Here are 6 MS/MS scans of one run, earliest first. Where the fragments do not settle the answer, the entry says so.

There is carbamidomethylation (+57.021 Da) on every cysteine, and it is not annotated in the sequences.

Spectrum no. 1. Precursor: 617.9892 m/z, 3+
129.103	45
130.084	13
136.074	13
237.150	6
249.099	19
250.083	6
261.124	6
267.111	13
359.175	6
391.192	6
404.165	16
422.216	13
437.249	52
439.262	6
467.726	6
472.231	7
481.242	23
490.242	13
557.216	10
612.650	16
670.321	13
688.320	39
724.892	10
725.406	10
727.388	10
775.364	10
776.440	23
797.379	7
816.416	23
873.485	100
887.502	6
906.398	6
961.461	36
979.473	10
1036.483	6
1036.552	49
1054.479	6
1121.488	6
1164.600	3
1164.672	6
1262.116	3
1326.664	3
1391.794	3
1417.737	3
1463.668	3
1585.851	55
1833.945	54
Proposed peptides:
  EHHGNLKYPSAMLNIK [90%]
Precursor error: -0.2 ppm
Matched intensity: 74%
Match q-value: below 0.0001
Precursor neutral mass: 1850.946 Da
Labelled peaks:
129.103	45	y1-H2O
130.084	13	y1-NH3
136.074	13	Imm-Y
237.150	6	unassigned
249.099	19	b2-H2O
250.083	6	unassigned
261.124	6	internal YP
267.111	13	b2
359.175	6	internal MLN
391.192	6	unassigned
404.165	16	b3
422.216	13	internal HGNL
437.249	52	y8 2+
439.262	6	unassigned
467.726	6	unassigned
472.231	7	unassigned
481.242	23	b8-H2O 2+
490.242	13	b8 2+
557.216	10	b5-H2O
612.650	16	unassigned
670.321	13	unassigned
688.320	39	b6
724.892	10	y13 2+
725.406	10	unassigned
727.388	10	unassigned
775.364	10	unassigned
776.440	23	y7
797.379	7	unassigned
816.416	23	b7
873.485	100	y8
887.502	6	unassigned
906.398	6	unassigned
961.461	36	b8-H2O
979.473	10	b8
1036.483	6	unassigned
1036.552	49	y9
1054.479	6	unassigned
1121.488	6	unassigned
1164.600	3	unassigned
1164.672	6	unassigned
1262.116	3	unassigned
1326.664	3	unassigned
1391.794	3	y12
1417.737	3	unassigned
1463.668	3	unassigned
1585.851	55	y14
1833.945	54	unassigned

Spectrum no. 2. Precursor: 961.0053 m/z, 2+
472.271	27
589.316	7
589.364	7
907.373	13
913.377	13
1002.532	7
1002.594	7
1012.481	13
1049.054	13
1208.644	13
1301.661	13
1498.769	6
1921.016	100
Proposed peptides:
  KGSVFTIDAASLCVPEVK [60%]
Precursor neutral mass: 1919.996 Da
Labelled peaks:
472.271	27	y4
589.316	7	unassigned
589.364	7	unassigned
907.373	13	unassigned
913.377	13	unassigned
1002.532	7	y9
1002.594	7	unassigned
1012.481	13	unassigned
1049.054	13	unassigned
1208.644	13	unassigned
1301.661	13	y12
1498.769	6	unassigned
1921.016	100	prec

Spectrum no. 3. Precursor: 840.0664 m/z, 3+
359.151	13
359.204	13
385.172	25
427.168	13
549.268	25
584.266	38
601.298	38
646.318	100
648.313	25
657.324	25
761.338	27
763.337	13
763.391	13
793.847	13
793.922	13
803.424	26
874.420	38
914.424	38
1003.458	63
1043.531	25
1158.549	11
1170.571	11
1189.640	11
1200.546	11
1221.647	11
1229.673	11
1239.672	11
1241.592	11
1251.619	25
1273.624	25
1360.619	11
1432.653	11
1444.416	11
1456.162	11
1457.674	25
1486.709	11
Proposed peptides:
  ALEKDDLEFPDELELDPSESAR [90%]
Precursor error: +0.6 ppm
Matched intensity: 38%
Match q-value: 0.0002
Precursor neutral mass: 2517.177 Da
Labelled peaks:
359.151	13	unassigned
359.204	13	unassigned
385.172	25	unassigned
427.168	13	unassigned
549.268	25	y5
584.266	38	unassigned
601.298	38	unassigned
646.318	100	y6
648.313	25	unassigned
657.324	25	unassigned
761.338	27	y7
763.337	13	unassigned
763.391	13	unassigned
793.847	13	unassigned
793.922	13	unassigned
803.424	26	unassigned
874.420	38	y8
914.424	38	unassigned
1003.458	63	y9
1043.531	25	unassigned
1158.549	11	b10
1170.571	11	unassigned
1189.640	11	unassigned
1200.546	11	unassigned
1221.647	11	unassigned
1229.673	11	unassigned
1239.672	11	unassigned
1241.592	11	unassigned
1251.619	25	unassigned
1273.624	25	unassigned
1360.619	11	y12
1432.653	11	unassigned
1444.416	11	unassigned
1456.162	11	unassigned
1457.674	25	y13
1486.709	11	unassigned

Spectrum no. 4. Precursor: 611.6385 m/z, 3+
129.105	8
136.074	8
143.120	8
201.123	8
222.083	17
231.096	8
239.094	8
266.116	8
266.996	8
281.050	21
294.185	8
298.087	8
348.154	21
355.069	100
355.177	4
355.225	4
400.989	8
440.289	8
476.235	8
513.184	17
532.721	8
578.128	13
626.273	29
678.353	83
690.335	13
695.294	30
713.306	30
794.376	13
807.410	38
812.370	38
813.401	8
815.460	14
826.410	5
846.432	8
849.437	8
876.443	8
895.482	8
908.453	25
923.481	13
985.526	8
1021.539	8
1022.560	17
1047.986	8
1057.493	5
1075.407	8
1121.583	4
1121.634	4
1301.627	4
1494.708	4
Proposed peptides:
  HGCSAISVLTEPTWFK [99%]
Precursor error: +0.5 ppm
Matched intensity: 46%
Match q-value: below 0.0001
Precursor neutral mass: 1831.894 Da
Labelled peaks:
129.105	8	unassigned
136.074	8	unassigned
143.120	8	unassigned
201.123	8	internal IS
222.083	17	unassigned
231.096	8	unassigned
239.094	8	unassigned
266.116	8	unassigned
266.996	8	unassigned
281.050	21	unassigned
294.185	8	y2
298.087	8	unassigned
348.154	21	b7-H2O 2+
355.069	100	unassigned
355.177	4	unassigned
355.225	4	unassigned
400.989	8	unassigned
440.289	8	unassigned
476.235	8	unassigned
513.184	17	b5
532.721	8	unassigned
578.128	13	unassigned
626.273	29	b6
678.353	83	y5
690.335	13	unassigned
695.294	30	b7-H2O
713.306	30	b7
794.376	13	b8-H2O
807.410	38	y6
812.370	38	b8
813.401	8	unassigned
815.460	14	unassigned
826.410	5	unassigned
846.432	8	unassigned
849.437	8	unassigned
876.443	8	unassigned
895.482	8	unassigned
908.453	25	y7
923.481	13	unassigned
985.526	8	unassigned
1021.539	8	y8
1022.560	17	unassigned
1047.986	8	unassigned
1057.493	5	unassigned
1075.407	8	unassigned
1121.583	4	unassigned
1121.634	4	unassigned
1301.627	4	unassigned
1494.708	4	unassigned

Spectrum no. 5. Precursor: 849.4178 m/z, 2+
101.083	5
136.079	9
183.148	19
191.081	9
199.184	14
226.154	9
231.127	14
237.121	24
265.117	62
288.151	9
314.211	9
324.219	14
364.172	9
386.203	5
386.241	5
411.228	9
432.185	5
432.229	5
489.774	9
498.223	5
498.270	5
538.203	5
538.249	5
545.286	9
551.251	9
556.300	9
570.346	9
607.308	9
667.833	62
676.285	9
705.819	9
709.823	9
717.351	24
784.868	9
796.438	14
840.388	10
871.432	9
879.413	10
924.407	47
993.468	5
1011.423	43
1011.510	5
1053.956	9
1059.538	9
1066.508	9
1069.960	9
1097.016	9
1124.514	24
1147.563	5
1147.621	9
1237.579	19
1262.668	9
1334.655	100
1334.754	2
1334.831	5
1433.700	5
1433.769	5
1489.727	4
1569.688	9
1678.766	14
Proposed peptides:
  TYVPILSGANMNFDR [99%]
Precursor error: -1.9 ppm
Matched intensity: 52%
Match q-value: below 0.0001
Precursor neutral mass: 1696.821 Da
Labelled peaks:
101.083	5	unassigned
136.079	9	unassigned
183.148	19	unassigned
191.081	9	unassigned
199.184	14	unassigned
226.154	9	unassigned
231.127	14	unassigned
237.121	24	a2
265.117	62	b2
288.151	9	unassigned
314.211	9	unassigned
324.219	14	unassigned
364.172	9	unassigned
386.203	5	unassigned
386.241	5	unassigned
411.228	9	unassigned
432.185	5	unassigned
432.229	5	unassigned
489.774	9	unassigned
498.223	5	unassigned
498.270	5	unassigned
538.203	5	unassigned
538.249	5	unassigned
545.286	9	unassigned
551.251	9	y4
556.300	9	b5-H2O
570.346	9	unassigned
607.308	9	unassigned
667.833	62	y12 2+
676.285	9	unassigned
705.819	9	unassigned
709.823	9	unassigned
717.351	24	y13 2+
784.868	9	unassigned
796.438	14	unassigned
840.388	10	unassigned
871.432	9	unassigned
879.413	10	unassigned
924.407	47	y8
993.468	5	unassigned
1011.423	43	y9
1011.510	5	unassigned
1053.956	9	unassigned
1059.538	9	unassigned
1066.508	9	unassigned
1069.960	9	unassigned
1097.016	9	unassigned
1124.514	24	y10
1147.563	5	b11
1147.621	9	unassigned
1237.579	19	y11
1262.668	9	unassigned
1334.655	100	y12
1334.754	2	unassigned
1334.831	5	unassigned
1433.700	5	y13
1433.769	5	unassigned
1489.727	4	unassigned
1569.688	9	unassigned
1678.766	14	unassigned

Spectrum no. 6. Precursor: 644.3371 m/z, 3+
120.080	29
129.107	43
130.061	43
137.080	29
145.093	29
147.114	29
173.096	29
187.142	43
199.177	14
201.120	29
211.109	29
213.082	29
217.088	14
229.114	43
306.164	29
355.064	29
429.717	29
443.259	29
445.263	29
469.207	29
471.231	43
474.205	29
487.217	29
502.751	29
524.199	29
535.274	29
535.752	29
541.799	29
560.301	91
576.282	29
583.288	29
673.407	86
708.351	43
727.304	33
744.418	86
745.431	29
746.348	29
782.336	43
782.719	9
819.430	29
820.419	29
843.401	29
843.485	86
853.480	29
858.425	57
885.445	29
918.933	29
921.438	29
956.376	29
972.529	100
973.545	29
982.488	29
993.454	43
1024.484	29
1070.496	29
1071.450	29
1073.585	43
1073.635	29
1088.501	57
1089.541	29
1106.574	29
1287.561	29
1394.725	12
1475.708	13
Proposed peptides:
  ITSEEANLTEVALDGLQK [90%]
Precursor error: -0.0 ppm
Matched intensity: 28%
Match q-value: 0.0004
Precursor neutral mass: 1929.989 Da
Labelled peaks:
120.080	29	unassigned
129.107	43	unassigned
130.061	43	unassigned
137.080	29	unassigned
145.093	29	unassigned
147.114	29	y1
173.096	29	unassigned
187.142	43	a2
199.177	14	unassigned
201.120	29	unassigned
211.109	29	unassigned
213.082	29	unassigned
217.088	14	unassigned
229.114	43	unassigned
306.164	29	unassigned
355.064	29	unassigned
429.717	29	unassigned
443.259	29	unassigned
445.263	29	unassigned
469.207	29	unassigned
471.231	43	unassigned
474.205	29	unassigned
487.217	29	unassigned
502.751	29	unassigned
524.199	29	unassigned
535.274	29	unassigned
535.752	29	unassigned
541.799	29	unassigned
560.301	91	y5
576.282	29	unassigned
583.288	29	unassigned
673.407	86	unassigned
708.351	43	unassigned
727.304	33	unassigned
744.418	86	y7
745.431	29	unassigned
746.348	29	unassigned
782.336	43	unassigned
782.719	9	unassigned
819.430	29	unassigned
820.419	29	unassigned
843.401	29	unassigned
843.485	86	y8
853.480	29	unassigned
858.425	57	b8
885.445	29	unassigned
918.933	29	unassigned
921.438	29	unassigned
956.376	29	unassigned
972.529	100	y9
973.545	29	unassigned
982.488	29	unassigned
993.454	43	unassigned
1024.484	29	unassigned
1070.496	29	b10-H2O
1071.450	29	unassigned
1073.585	43	y10
1073.635	29	unassigned
1088.501	57	b10
1089.541	29	unassigned
1106.574	29	unassigned
1287.561	29	unassigned
1394.725	12	unassigned
1475.708	13	unassigned

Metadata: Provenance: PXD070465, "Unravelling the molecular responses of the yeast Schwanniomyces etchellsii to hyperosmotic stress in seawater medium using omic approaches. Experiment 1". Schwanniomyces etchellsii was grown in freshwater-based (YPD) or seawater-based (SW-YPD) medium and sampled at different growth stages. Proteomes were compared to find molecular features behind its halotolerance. Experimental condition: organism: Schwanniomyces etchellsii; strain: CECT 11406; material: yeast cells. The enzyme used for digestion was trypsin. Spectra from TripleTOF 6600+.